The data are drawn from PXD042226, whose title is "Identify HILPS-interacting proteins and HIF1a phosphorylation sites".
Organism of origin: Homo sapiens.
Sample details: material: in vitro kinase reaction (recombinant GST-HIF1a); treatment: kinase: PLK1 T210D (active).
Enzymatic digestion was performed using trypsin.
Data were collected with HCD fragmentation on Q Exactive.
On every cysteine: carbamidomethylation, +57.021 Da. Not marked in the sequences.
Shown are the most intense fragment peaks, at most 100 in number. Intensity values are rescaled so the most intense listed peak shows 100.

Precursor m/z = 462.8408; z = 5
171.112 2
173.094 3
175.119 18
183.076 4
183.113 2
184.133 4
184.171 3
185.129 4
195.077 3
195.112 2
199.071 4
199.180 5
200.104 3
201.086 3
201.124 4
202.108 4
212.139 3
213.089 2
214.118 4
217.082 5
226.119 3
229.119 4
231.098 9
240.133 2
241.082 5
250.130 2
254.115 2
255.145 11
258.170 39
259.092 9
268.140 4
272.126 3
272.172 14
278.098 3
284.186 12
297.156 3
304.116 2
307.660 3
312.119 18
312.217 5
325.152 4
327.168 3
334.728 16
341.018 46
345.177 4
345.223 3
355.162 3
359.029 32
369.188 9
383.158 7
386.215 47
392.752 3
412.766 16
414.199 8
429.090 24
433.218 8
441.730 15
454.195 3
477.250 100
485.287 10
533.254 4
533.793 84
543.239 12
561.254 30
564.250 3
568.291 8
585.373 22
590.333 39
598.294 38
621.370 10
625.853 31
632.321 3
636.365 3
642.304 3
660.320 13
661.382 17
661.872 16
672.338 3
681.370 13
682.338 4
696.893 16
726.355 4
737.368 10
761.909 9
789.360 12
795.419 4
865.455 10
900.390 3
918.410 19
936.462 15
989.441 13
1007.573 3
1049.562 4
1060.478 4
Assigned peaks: {"175.119": "y_1", "272.172": "y_2", "386.215": "y_3", "598.294": "y_5", "441.730": "y_7++", "477.250": "y_8++", "533.793": "y_9++", "590.333": "y_10++", "625.853": "y_11++", "696.893": "y_13++", "345.177": "b_3", "173.094": "b_3++", "561.254": "b_5", "660.320": "b_6", "789.360": "b_7", "918.410": "b_8", "989.441": "b_9", "1060.478": "b_10", "255.145": "y_2-NH3", "369.188": "y_3-NH3", "737.368": "y_6-NH3", "433.218": "y_7-NH3++", "936.462": "y_8-NH3", "1049.562": "y_9-NH3", "327.168": "b_3-H2O", "414.199": "b_4-H2O", "543.239": "b_5-H2O", "272.126": "b_5-H2O++", "642.304": "b_6-H2O", "900.390": "b_8-H2O", "533.254": "a_5", "632.321": "a_6", "183.076": "int EA-H2O", "185.129": "int AI", "199.071": "int SE-H2O", "200.104": "int AQ", "201.086": "int EA", "201.124": "int EV-CO", "213.089": "int PD", "214.118": "int AAA", "217.082": "int SE", "229.119": "int EV", "231.098": "int EE-CO", "241.082": "int EE-H2O", "259.092": "int EE", "304.116": "int SES"}
Peptide call: KSESEVEEAAAIIAQRPDNPR
Conf.: 99%
Molecular formula: C96H160N30O36
Monoisotopic mass: 2309.1612 Da
Error: +2.8 ppm
Matched intensity: 61%
Bonds covered: 15 of 20
Protein: Drebrin (DBN1, Q16643)
Location: 271-291
Neutral mass: 2309.168 Da
Order not fixed by the main ion series: K1-E3, S4-E5, Q15-R16, P17-D18